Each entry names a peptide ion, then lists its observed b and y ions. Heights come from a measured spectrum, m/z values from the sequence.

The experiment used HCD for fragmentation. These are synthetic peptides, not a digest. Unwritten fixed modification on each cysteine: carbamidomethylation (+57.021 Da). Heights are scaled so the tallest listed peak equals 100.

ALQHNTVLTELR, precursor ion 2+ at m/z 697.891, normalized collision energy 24
175.119 [15](y1)  185.128 [16](b2)  288.203 [39](y2)  313.187 [19](b3)  417.246 [8](y3)  450.246 [28](b4)  518.293 [19](y4)  541.801 [100](y9++)
564.289 [22](b5)  605.831 [51](y10++)  631.377 [32](y5)  662.373 [20](y11++)  665.337 [15](b6)  730.446 [19](y6)  764.405 [17](b7)  831.493 [36](y7)
877.489 [13](b8)  945.536 [75](y8)  1082.595 [62](y9)  1107.579 [16](b10)  1210.654 [9](y10)  1220.663 [3](b11)

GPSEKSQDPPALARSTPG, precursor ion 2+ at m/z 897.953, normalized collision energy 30
155.081 [3](b2)  173.092 [3](y2)  242.114 [3](b3)  371.156 [8](b4)  499.251 [8](b5)  517.273 [2](y5)  586.283 [5](b6)  588.310 [3](y6)
701.394 [3](y7)  712.878 [5](y14++)  714.342 [5](b7)  717.870 [1](b14++)  777.400 [2](y15++)  811.910 [10](b16++)  829.369 [51](b8)  869.484 [5](y9)
966.537 [100](y10)  1081.564 [5](y11)  1207.595 [1](b12)  1209.622 [3](y12)  1278.632 [1](b13)  1296.654 [11](y13)  1424.749 [1](y14)

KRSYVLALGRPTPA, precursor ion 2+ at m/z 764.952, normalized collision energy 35
187.108 [100](y2)  285.203 [24](b2)  288.155 [5](y3)  372.235 [4](b3)  385.208 [12](y4)  409.748 [5](b7++)  466.290 [3](b8++)  494.801 [2](b9++)
535.299 [5](b4)  541.309 [3](y5)  572.851 [54](b10++)  598.331 [13](y6)  621.378 [3](b11++)  634.367 [8](b5)  671.901 [6](b12++)  700.904 [17](y13++)
711.415 [14](y7)  720.428 [5](b13++)  747.451 [16](b6)  782.452 [26](y8)  818.488 [17](b7)  895.536 [27](y9)  931.572 [10](b8)  988.594 [9](b9)
994.604 [14](y10)  1144.695 [1](b10)  1157.668 [13](y11)  1244.700 [33](y12)

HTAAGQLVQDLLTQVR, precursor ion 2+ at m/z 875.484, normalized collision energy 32
175.119 [37](y1)  239.114 [100](b2)  274.187 [7](y2)  310.151 [17](b3)  381.188 [22](b4)  402.246 [8](y3)  438.210 [10](b5)  503.294 [15](y4)
566.268 [14](b6)  616.378 [10](y5)  679.352 [18](b7)  729.462 [41](y6)  778.421 [17](b8)  844.489 [28](y7)  906.479 [20](b9)  972.547 [37](y8)
1021.506 [13](b10)  1071.616 [43](y9)  1134.590 [5](b11)  1184.700 [29](y10)  1247.674 [5](b12)  1312.758 [13](y11)  1369.780 [37](y12)  1440.817 [30](y13)
1511.854 [55](y14)  1612.902 [21](y15)

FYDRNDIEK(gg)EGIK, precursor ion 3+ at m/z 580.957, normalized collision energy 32
147.113 [22](y1)  260.197 [6](y2)  311.139 [5](b2)  317.218 [20](y3)  406.172 [25](b6++)  446.261 [16](y4)  658.352 [12](y10++)  688.399 [31](y5)
696.310 [5](b5)  715.865 [81](y11++)  797.397 [100](y12++)  811.337 [69](b6)  817.441 [48](y6)  924.421 [12](b7)  930.525 [7](y7)  1053.464 [12](b8)

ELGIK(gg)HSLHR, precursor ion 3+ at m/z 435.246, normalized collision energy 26
175.119 [8](y1)  243.134 [5](b2)  256.651 [2](y4++)  312.178 [6](y2)  325.180 [7](y5++)  413.239 [3](b4)  425.262 [4](y3)  446.249 [35](y6++)
502.791 [16](y7++)  512.294 [15](y4)  531.302 [100](y8++)  565.309 [2](b9++)  587.844 [8](y9++)  649.353 [12](y5)  891.491 [2](y6)

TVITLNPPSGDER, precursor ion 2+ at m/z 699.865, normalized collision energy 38
175.119 [19](y1)  201.123 [52](b2)  304.162 [65](y2)  314.207 [12](b3)  330.651 [4](y6++)  379.177 [11](y7++)  415.255 [9](b4)  476.210 [2](y4)
563.242 [6](y5)  660.295 [23](y6)  757.348 [100](y7)  871.390 [35](y8)  984.474 [13](y9)  1085.522 [17](y10)  1198.606 [6](y11)